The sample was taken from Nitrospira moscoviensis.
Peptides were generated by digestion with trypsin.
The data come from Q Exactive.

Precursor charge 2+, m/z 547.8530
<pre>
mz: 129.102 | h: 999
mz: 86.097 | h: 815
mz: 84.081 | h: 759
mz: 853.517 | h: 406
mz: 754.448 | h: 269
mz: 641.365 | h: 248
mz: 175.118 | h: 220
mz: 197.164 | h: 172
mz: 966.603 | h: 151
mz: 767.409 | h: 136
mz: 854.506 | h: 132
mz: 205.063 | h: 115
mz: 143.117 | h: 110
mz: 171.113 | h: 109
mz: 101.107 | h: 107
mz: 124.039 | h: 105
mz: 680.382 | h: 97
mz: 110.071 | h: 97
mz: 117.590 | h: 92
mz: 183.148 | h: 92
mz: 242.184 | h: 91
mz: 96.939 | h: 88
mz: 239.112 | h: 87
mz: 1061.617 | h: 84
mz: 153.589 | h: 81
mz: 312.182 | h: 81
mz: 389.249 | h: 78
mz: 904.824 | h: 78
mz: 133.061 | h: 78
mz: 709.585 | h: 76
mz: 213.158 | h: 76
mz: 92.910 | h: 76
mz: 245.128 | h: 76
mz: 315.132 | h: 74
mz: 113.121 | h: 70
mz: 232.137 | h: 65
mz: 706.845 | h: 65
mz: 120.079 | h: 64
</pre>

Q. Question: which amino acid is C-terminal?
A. Arginine, i.e. R.

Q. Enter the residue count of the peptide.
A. It has 10 residues.

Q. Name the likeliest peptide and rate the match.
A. KIVILQPGAR (secure, 99%)

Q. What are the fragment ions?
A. 84.081 (immonium K-NH3) | 86.097 (immonium L/I) | 101.107 (a1) | 175.118 (y1) | 242.184 (b2) | 641.365 (y6) | 754.448 (y7) | 853.517 (y8) | 966.603 (y9)

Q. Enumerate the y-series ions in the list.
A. y1, y6, y7, y8 and y9.

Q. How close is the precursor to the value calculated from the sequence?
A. We calculate m/z 547.8559, so the error is -5.2 ppm.

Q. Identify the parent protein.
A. lipopolysaccharide heptosyltransferase II (NITMOv2_3518, A0A0K2GG35), residues 176 to 185.

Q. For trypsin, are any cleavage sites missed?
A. Uncut after K1; total 1.